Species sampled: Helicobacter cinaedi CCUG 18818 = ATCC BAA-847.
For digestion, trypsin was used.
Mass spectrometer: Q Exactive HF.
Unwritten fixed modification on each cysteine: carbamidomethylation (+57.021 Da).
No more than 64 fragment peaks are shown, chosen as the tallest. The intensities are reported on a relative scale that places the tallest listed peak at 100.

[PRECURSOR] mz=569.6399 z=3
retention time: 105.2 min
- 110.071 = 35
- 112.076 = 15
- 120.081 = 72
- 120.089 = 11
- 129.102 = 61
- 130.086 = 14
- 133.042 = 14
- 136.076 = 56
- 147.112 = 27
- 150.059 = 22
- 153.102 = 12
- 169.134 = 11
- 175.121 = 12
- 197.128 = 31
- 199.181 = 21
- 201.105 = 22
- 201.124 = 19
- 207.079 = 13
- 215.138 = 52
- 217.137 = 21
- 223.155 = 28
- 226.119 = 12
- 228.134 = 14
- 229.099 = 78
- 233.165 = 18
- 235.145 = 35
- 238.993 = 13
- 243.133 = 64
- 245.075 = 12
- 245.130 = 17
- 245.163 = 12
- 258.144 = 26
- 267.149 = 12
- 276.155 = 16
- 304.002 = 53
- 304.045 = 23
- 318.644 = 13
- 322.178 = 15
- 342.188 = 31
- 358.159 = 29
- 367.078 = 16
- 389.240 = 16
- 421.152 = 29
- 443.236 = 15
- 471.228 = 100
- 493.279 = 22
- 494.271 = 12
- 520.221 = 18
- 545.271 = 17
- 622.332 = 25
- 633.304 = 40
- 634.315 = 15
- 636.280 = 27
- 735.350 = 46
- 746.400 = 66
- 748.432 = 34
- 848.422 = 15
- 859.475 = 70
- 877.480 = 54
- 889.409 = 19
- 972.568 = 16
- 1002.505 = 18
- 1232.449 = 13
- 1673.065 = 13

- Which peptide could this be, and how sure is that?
  KSPYCVLLLDEIEK
Confidence: confident, 99%

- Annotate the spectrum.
  147.112 = y1 | 276.155 = y2 | 389.240 = y3 | 633.304 = y5 | 746.400 = y6 | 859.475 = y7 | 972.568 = y8 | 636.280 = b5 | 318.644 = b5 2+ | 735.350 = b6 | 848.422 = b7 | 129.102 = y1-H2O | 130.086 = y1-NH3 | 258.144 = y2-H2O | 358.159 = internal-LDE | 421.152 = internal-PYC | 520.221 = internal-PYCV | 133.042 = immonium C(cam) | 136.076 = immonium Y

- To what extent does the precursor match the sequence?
  The calculated value is m/z 569.6393, and the resulting error is +1.1 ppm.